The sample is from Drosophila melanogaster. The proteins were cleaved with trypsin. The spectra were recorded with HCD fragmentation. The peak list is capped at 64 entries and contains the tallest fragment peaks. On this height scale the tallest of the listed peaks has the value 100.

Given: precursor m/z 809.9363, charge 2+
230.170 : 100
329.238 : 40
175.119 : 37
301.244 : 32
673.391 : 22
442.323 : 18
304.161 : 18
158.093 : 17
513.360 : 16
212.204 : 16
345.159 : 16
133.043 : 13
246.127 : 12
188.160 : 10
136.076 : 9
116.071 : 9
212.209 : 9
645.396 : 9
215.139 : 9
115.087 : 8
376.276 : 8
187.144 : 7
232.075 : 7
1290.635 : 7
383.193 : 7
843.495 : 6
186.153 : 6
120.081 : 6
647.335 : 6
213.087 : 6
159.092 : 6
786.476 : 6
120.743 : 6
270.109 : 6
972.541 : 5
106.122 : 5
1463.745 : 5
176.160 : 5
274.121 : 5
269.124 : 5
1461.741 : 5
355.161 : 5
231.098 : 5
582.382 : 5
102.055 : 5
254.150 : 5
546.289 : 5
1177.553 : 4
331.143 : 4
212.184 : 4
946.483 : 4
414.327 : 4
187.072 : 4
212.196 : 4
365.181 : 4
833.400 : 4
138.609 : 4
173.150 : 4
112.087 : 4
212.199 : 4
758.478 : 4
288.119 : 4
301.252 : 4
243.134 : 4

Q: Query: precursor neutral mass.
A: 1617.858 Da, which is the difference m/z − 1.00728 multiplied by 2.

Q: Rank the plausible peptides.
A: (+229.16)-VIAC(+57.02)IGETLEER (prob. 0.99)

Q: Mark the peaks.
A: 175.119 y1; 304.161 y2; 546.289 y4; 647.335 y5; 833.400 y7; 946.483 y8; 1177.553 y10; 1290.635 y11; 329.238 b1; 442.323 b2; 513.360 b3; 673.391 b4; 786.476 b5; 843.495 b6; 972.541 b7; 158.093 y1-NH3; 301.244 a1; 414.327 a2; 645.396 a4; 758.478 a5; 270.109 internal-GET-H2O; 288.119 internal-GET; 331.143 internal-C(+57.02)IG; 345.159 internal-IAC(+57.02); 102.055 Imm-E; 112.087 Imm-R-NH3; 133.043 Imm-C(cam); 230.170 intact tag

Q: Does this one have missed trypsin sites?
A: None were missed.